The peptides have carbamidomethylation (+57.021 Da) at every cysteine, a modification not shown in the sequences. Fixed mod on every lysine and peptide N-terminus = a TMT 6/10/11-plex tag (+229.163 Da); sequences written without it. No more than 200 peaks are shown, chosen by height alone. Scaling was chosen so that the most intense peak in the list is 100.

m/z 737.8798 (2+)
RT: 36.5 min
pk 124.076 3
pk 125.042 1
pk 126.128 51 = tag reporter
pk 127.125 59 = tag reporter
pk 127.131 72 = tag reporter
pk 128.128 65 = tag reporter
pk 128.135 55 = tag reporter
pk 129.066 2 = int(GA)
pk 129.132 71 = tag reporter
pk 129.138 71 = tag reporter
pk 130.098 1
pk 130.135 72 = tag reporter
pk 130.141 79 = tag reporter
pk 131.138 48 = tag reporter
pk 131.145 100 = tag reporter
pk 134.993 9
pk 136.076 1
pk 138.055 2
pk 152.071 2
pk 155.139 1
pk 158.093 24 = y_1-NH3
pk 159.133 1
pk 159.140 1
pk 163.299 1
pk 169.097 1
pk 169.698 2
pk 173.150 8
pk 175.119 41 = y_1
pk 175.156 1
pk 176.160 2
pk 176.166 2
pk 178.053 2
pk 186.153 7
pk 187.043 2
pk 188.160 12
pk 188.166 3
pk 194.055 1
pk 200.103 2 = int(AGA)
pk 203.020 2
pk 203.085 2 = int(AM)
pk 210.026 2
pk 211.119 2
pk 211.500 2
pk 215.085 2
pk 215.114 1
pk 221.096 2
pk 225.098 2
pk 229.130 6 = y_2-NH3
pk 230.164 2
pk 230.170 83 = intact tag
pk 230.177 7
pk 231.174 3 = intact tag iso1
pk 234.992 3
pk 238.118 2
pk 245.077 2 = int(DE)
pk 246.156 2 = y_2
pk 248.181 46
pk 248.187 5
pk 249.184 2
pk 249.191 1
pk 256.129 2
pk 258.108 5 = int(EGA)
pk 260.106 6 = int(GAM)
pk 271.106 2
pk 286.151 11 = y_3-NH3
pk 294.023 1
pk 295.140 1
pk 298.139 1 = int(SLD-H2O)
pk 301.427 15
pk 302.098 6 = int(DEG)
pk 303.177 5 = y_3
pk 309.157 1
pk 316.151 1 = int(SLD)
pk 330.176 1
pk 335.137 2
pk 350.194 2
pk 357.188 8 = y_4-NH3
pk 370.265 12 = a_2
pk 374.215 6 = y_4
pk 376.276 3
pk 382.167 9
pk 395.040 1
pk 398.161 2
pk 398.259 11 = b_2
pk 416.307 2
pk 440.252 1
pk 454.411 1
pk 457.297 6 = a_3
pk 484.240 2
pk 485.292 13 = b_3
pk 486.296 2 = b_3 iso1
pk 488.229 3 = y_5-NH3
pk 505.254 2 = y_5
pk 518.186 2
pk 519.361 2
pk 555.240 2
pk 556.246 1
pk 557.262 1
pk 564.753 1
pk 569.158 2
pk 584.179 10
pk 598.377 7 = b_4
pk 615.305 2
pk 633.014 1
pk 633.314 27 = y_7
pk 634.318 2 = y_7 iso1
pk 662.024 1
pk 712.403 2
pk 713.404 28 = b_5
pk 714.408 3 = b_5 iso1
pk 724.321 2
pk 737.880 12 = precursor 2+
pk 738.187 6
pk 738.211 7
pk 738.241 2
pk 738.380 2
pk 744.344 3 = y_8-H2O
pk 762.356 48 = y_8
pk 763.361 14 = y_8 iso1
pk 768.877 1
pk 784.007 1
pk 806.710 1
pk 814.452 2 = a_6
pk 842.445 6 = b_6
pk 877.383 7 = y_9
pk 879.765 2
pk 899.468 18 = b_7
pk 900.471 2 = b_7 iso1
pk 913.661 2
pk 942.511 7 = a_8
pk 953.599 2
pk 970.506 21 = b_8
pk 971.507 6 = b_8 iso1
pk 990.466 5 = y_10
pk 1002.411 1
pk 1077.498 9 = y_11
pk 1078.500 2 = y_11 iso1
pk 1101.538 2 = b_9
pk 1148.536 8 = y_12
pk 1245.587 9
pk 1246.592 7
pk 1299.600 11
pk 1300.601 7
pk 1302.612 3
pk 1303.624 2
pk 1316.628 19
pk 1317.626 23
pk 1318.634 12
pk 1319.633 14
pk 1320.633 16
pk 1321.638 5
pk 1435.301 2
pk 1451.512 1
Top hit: PASLDEGAMAGAR (99%)
Modified residues: only the fixed ones; Formula: C58[13C]4H104N17[15N]O21S; Calculated monoisotopic mass: 1473.7449 Da; Error: +0.1 ppm; Intensity explained: 76%; Backbone bonds with an ion: 12 of 12; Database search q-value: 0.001; Source protein: IQ motif and SEC7 domain-containing protein 2 (Iqsec2, Q5DU25); Residues: 400-412; Residues whose order the peaks leave open: none

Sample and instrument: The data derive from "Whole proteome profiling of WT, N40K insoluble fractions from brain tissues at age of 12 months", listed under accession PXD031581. In terms of species, the sample is from Mus musculus. Recorded for this sample: run type: fraction series; material: hippocampus; time: 12 months of age; extract: RIPA-insoluble fraction (8 M urea, 2% SDS); tmt mix: wild type and N40K transgenic; fraction: 32. Digestion was done with trypsin. Mass spectrometer Q Exactive HF, fragmentation HCD.